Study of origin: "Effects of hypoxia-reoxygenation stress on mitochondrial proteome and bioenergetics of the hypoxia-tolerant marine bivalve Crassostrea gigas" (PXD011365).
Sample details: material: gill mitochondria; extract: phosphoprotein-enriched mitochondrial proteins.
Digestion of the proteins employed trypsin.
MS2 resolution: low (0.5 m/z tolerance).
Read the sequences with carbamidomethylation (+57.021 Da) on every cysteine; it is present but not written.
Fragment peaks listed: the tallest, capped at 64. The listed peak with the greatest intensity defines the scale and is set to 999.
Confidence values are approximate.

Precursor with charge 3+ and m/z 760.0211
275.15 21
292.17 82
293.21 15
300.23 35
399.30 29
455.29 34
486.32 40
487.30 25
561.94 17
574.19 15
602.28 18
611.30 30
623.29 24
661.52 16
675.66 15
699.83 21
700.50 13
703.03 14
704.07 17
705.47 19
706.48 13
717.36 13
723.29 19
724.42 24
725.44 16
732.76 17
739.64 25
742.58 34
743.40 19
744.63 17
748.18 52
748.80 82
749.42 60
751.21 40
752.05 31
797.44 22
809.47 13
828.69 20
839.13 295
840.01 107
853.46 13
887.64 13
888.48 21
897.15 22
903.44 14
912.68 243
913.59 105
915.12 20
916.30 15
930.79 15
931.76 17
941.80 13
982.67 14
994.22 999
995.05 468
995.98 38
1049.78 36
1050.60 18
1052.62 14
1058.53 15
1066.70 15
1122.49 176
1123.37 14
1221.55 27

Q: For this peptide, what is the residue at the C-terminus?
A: Lysine (K)

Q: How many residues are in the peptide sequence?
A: 17 residues.

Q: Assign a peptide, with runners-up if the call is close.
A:
  YQYFPDYTIDYWHPLEK (prob. 99%)

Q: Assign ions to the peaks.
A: 994.22 y15 2+, 839.13 y13 2+, 912.68 y14 2+, 292.17 b2, 486.32 y4, 455.29 b3, 623.29 y5, 797.44 b6-NH3, 897.15 b13 2+, 275.15 b2-NH3, 828.69 b12 2+

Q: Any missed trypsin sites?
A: No, none.